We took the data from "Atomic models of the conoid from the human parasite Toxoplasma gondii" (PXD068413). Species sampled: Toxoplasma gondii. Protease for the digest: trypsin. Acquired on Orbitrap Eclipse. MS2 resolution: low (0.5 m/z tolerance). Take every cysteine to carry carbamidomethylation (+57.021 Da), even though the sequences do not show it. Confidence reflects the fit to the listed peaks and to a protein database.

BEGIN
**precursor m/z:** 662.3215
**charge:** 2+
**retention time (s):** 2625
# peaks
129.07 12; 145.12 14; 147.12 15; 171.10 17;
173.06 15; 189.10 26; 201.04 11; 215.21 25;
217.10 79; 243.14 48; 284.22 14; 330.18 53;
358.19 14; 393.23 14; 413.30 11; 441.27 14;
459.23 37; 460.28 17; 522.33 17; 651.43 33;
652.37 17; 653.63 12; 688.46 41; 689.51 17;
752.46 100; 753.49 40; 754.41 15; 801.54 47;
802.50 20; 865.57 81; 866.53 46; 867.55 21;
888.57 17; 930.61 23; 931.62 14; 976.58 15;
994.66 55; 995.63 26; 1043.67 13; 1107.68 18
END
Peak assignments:
  147.12 y1
  189.10 a2
  217.10 b2
  330.18 b3
  393.23 y3
  441.27 b4-H2O
  459.23 b4
  522.33 y4
  651.43 y5
  652.37 y5 13C
  653.63 p-H2O^2
  752.46 y6
  753.49 y6 13C
  802.50 b7
  865.57 y7
  866.53 y7 13C
  976.58 y8-H2O
  994.66 y8
  995.63 y8 13C
  1107.68 y9
Potential peptides:
1. TDLELTEEM(+15.99)VK, probability 99%
Modifications: oxidation on M9 | Chemical formula: C55H94N12O23S | Error: +0.7 ppm | Intensity explained: 64% | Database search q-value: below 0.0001 | From protein: Uncharacterized protein (TGME49_297810, A0A125YGW7) | Protein positions: 217-227 | Residues the ladder does not order: T1-D2, M9-V10